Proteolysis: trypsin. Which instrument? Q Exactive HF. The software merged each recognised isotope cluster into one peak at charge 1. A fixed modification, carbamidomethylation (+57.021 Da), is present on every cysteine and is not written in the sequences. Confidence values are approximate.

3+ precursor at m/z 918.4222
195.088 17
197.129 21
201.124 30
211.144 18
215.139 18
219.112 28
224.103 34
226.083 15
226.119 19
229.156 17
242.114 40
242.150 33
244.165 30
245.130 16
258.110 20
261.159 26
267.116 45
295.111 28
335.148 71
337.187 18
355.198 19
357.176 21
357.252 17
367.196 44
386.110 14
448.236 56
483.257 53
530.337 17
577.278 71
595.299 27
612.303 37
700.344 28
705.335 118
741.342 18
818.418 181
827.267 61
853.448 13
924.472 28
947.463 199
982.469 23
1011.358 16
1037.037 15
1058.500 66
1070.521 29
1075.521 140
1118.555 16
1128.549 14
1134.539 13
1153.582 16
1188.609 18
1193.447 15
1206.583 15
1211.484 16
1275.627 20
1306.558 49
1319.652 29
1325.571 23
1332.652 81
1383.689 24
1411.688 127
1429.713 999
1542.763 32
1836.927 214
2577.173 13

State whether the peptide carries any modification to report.
The answer is no.

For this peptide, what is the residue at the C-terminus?
It is arginine (R).

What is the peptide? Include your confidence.
YMEENCPSLSLPGSLQELQELCR
ID confidence: firm, 99%

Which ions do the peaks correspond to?
y12 (1429.713) | y7 (947.463) | y6 (818.418) | y8 (1075.521) | y12-18 (1411.688) | y5 (705.335) | y11 (1332.652) | y4 (577.278) | y2 (335.148) | y8-17 (1058.500) | b6 (827.267) | y3 (448.236) | PGSLQ internal (483.257) | b11-18 (1306.558) | a2 (267.116) | PGS internal (242.114) | PGSLQE internal (612.303) | PGS-18 internal (224.103) | LQ internal (242.150) | SL internal (201.124) | b2 (295.111) | y10 (1275.627) | QE internal (258.110) | SLPG internal (355.198) | y9 (1188.609) | LP internal (211.144) | b8 (1011.358) | b10 (1211.484) | b10-18 (1193.447)

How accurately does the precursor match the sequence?
Error in ppm: -2.1 (calculated m/z 918.4242).